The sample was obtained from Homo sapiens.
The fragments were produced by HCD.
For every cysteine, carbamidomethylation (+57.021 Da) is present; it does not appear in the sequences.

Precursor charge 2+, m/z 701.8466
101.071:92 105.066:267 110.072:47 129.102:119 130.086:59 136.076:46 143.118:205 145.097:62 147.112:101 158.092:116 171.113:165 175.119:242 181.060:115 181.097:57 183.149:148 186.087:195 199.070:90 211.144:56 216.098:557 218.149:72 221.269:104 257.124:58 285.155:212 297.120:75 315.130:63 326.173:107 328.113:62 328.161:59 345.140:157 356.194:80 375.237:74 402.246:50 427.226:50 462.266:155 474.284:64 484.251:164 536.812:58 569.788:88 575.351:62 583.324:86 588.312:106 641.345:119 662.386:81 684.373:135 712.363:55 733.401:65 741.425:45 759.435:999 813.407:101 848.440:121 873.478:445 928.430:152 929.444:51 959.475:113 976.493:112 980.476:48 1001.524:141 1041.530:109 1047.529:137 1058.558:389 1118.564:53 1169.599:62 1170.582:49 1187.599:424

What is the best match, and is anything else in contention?
SQEGQNPSLSSIR
Reliability: 0.99

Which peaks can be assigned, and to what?
y7	759.435
b2	216.098
y8	873.478
y11	1187.599
y10	1058.558
y1	175.119
internal-GQ	186.087
b3	345.140
y4	462.266
y1-NH3	158.092
y10-NH3	1041.530
immonium Q	101.071
b2-NH3	199.070
y6	662.386
internal-QEG-H2O	297.120
y3	375.237
internal-QEG	315.130
y5	575.351
y11-H2O	1169.599
b3-NH3	328.113
y11-NH3	1170.582
y7-H2O	741.425

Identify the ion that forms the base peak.
The peak at m/z 759.435 is the ion y7, which here means the last 7 residues (PSLSSIR), charge 1+.